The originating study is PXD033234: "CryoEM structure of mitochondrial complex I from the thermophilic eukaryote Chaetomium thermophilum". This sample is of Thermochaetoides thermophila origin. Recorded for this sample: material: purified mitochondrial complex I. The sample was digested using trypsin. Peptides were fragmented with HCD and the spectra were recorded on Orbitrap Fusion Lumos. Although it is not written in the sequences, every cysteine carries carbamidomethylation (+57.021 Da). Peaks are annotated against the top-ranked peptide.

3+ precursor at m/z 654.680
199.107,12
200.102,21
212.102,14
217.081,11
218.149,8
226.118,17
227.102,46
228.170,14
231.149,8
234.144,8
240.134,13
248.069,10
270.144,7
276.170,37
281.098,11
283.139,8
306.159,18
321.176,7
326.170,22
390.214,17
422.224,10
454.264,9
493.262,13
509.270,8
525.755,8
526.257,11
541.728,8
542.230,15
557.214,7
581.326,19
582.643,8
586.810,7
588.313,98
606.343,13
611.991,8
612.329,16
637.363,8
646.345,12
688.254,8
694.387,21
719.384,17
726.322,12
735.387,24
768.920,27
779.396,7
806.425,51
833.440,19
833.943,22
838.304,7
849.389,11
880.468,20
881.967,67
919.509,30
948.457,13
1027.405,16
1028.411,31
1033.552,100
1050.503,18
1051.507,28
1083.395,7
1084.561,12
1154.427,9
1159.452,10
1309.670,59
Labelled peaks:
* 588.313 = y15 3+
* 881.967 = y15 2+
* 1309.670 = y11
* 768.920 = y13 2+
* 326.170 = internal PEV
* 833.943 = y14 2+ iso1
* 200.102 = b3
* 694.387 = y6
* 880.468 = y7
* 833.440 = y14 2+
* 719.384 = y12 2+
* 612.329 = y16 3+ iso1
* 240.134 = internal AAP
* 1084.561 = y9
* 454.264 = internal PEVK
* 218.149 = y2
* 283.139 = internal PQG
* 611.991 = y16 3+
* 509.270 = y4
* 637.363 = y5
Leading candidate: GAAPEVKPQGFWGKYQAK
Confidence: 99%
PTMs: none | Chemical formula: C92H136N24O24 | Bonds covered: 12 of 17 | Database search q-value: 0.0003 | Protein match: ATP synthase f chain-like protein (CTHT_0039330, G0S3Y6) | Protein's organism: Chaetomium thermophilum | Neutral mass: 1961.018 Da | Order not shown by the fragments: G1-A2, P8-Q9, G10-F11, Y15-Q16, A17-K18